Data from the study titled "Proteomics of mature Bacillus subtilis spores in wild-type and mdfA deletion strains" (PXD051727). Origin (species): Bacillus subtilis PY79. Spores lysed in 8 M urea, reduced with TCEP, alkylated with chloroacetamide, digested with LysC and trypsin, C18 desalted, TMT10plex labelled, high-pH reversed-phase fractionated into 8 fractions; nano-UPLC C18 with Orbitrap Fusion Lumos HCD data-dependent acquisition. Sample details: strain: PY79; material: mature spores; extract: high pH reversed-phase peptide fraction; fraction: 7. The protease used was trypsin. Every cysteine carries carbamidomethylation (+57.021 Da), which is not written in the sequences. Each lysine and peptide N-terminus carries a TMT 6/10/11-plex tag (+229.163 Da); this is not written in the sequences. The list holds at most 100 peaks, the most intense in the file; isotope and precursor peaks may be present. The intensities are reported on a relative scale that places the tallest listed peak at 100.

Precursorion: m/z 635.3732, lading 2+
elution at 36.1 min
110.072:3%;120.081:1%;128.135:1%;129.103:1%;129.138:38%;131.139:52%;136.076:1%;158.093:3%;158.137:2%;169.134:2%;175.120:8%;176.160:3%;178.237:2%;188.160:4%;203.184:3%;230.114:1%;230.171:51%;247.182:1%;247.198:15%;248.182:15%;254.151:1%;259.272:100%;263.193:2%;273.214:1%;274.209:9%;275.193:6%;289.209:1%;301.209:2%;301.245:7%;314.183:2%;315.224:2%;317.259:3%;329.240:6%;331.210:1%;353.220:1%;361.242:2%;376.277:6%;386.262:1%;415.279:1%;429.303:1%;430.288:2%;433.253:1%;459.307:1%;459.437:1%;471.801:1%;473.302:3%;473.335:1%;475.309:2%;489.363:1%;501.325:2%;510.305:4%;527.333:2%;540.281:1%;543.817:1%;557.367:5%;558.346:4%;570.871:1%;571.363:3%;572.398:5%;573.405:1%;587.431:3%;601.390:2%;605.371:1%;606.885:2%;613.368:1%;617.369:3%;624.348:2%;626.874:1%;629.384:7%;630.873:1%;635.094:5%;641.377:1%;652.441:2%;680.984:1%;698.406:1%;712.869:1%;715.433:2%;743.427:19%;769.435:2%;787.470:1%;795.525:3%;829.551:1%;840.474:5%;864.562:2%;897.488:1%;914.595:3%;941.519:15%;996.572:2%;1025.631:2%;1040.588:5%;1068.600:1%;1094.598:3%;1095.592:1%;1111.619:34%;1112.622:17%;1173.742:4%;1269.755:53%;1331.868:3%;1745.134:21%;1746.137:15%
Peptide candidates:
* VTAGANPVGVR - 99%
Mods: only the fixed ones | Formula: C52[13C]4H97N16[15N]O16 | Monoisotopic mass: 1268.7404 Da | Precursor error: -6.7 ppm | Bonds covered: 10 of 10 | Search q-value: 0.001
Labelled peaks: 128.135 tag reporter, 129.138 tag reporter, 131.139 tag reporter, 158.093 y1-NH3, 175.120 y1, 230.171 intact tag, 301.245 a1, 314.183 y3-NH3, 329.240 b1, 331.210 y3, 430.288 b2, 473.335 a3, 501.325 b3, 510.305 y5-NH3, 527.333 y5, 558.346 b4, 601.390 a5, 624.348 y6-NH3, 629.384 b5, 641.377 y6, 715.433 a6, 743.427 b6, 769.435 y8, 840.474 b7, 941.519 y10, 996.572 b9, 1269.755 parent